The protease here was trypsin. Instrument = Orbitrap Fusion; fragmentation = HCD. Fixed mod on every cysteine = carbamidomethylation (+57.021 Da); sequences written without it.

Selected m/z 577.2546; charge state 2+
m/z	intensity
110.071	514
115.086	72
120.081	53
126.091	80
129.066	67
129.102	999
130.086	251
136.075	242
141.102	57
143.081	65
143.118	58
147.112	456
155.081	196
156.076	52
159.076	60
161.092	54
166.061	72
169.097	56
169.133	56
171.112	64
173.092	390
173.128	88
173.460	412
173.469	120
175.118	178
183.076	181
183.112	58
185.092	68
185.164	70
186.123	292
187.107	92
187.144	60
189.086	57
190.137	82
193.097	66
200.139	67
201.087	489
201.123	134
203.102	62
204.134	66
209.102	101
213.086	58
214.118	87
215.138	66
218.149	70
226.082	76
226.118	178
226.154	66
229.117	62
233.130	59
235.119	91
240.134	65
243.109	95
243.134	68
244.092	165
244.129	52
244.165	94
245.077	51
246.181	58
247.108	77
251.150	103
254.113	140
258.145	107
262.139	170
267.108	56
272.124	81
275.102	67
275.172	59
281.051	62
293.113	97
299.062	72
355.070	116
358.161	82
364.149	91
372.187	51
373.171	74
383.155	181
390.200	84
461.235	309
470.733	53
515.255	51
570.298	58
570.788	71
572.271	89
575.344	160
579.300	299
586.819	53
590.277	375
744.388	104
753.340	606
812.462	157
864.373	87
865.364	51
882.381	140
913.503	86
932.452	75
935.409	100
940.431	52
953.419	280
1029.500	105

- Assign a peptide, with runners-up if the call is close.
  EAAEYEAQDK 99%

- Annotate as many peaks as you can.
  y1-H2O 129.102 | y1-NH3 130.086 | immonium Y 136.075 | y1 147.112 | a2 173.092 | b2-H2O 183.076 | b2 201.087 | a3 244.129 | b3-H2O 254.113 | y2 262.139 | b3 272.124 | AEY internal 364.149 | y3-H2O 372.187 | y3-NH3 373.171 | b4-H2O 383.155 | y3 390.200 | y4 461.235 | y5-H2O 572.271 | y5 590.277 | y6 753.340 | y7-H2O 864.373 | y7 882.381 | y8-H2O 935.409 | y8 953.419